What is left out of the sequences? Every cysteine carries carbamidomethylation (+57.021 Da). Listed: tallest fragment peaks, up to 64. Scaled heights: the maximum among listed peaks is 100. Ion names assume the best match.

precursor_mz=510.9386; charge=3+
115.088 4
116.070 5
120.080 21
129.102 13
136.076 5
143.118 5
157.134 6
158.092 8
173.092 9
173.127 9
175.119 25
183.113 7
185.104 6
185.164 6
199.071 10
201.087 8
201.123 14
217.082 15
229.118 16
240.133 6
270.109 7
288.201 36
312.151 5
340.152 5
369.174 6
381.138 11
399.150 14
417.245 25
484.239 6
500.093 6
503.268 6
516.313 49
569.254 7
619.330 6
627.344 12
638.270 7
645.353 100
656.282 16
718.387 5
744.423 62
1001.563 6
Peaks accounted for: 175.119 y1 | 288.201 y2 | 417.245 y3 | 516.313 y4 | 645.353 y5 | 744.423 y6 | 1001.563 y9 | 201.087 b2 | 158.092 y1-NH3 | 627.344 y5-H2O | 270.109 b3-H2O | 399.150 b4-H2O | 569.254 b6-H2O | 656.282 b7-H2O | 173.092 a2 | 173.127 internal SI-CO | 183.113 internal SI-H2O | 199.071 internal SE-H2O | 201.123 internal SI | 217.082 internal SE | 229.118 internal VE
Top hit: EASEIGSIVEVEIR - 0.99
Elemental formula: C65H111N17O25 | Calculated mass: 1529.7937 Da | Precursor error: +0.2 ppm | Backbone bonds with an ion: 8 of 13 | Taxon: Bacillus atrophaeus

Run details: The sample comes from Bacillus atrophaeus ATCC 9372. Experimental condition: strain: ATCC 9372; material: spores; extract: SDS-PAGE single band, trypsin digest. Digestion: trypsin. Instrument of acquisition: Q Exactive HF.